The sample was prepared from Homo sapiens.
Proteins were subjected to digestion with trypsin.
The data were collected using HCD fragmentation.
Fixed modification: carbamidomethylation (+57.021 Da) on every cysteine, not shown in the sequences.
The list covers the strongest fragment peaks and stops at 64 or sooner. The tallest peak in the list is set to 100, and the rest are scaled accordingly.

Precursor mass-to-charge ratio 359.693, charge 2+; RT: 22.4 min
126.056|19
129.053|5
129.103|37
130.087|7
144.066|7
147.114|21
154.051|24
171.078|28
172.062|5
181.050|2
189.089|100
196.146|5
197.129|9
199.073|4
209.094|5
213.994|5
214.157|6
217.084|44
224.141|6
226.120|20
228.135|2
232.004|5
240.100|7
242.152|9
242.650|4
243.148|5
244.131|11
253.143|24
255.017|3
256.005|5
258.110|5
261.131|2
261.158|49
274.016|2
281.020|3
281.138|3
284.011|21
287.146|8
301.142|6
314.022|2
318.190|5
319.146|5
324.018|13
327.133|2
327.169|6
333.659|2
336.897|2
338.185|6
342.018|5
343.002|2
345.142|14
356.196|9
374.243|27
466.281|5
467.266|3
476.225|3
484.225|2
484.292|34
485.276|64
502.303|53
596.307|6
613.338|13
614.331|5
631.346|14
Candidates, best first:
1) SEQLNK (prob. 0.99)
Mods: none | Molecular formula: C29H51N9O12 | Calculated mass: 717.3657 Da | Source protein: Guanylate-binding protein 4 (GBP4, Q96PP9)
Explained peaks:
y1-H2O	129.103
y1-NH3	130.087
y1	147.114
a2	189.089
b2-H2O	199.073
int QL-CO	214.157
b2	217.084
int LN	228.135
int EQ-H2O	240.100
int QL	242.152
y2-H2O	243.148
y2-NH3	244.131
int EQ	258.110
y2	261.158
b3-H2O	327.133
b3	345.142
int QLN	356.196
y3	374.243
y4-H2O	484.292
y4-NH3	485.276
y4	502.303
y5-H2O	613.338
y5	631.346